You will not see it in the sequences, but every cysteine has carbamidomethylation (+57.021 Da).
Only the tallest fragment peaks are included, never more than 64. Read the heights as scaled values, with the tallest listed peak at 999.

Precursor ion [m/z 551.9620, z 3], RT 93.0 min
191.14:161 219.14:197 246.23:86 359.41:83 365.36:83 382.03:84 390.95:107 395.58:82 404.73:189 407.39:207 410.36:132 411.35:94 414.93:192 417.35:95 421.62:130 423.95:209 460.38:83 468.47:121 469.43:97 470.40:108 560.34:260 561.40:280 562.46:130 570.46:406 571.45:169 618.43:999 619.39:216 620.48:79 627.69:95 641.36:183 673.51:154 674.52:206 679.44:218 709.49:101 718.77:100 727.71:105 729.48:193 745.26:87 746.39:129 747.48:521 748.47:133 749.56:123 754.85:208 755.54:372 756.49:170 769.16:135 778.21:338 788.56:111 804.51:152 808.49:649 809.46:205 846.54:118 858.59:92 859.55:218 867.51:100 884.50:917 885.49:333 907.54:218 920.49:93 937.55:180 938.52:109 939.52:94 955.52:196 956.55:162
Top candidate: VTDHILEVESGDIVK
Chance of being right: 99%
Elemental formula: C72H120N18O26
Mass error: +1.2 ppm
Order not shown by the fragments: D3-L6, S10-D12, V14-K15
Marked peaks: 246.23: y2 | 359.41: y3 | 618.43: y6 | 747.48: y7 | 846.54: y8 | 423.95: y8^2 | 727.71: y13^2 | 778.21: y14^2 | 679.44: b6 | 808.49: b7 | 404.73: b7^2 | 907.54: b8 | 619.39: y6 13C | 748.47: y7 13C | 809.46: b7 13C

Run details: Conditions of this sample: organism: Bdellovibrio bacteriovorus; material: cells; extract: sucrose gradient top fraction (soluble cytosolic proteins); method: LTQ Orbitrap Velos, CID, 120 min stepped gradient. The digest was prepared with trypsin. The peptide ions were fragmented by CID. Low-resolution MS/MS; allow 0.5 m/z on fragment masses.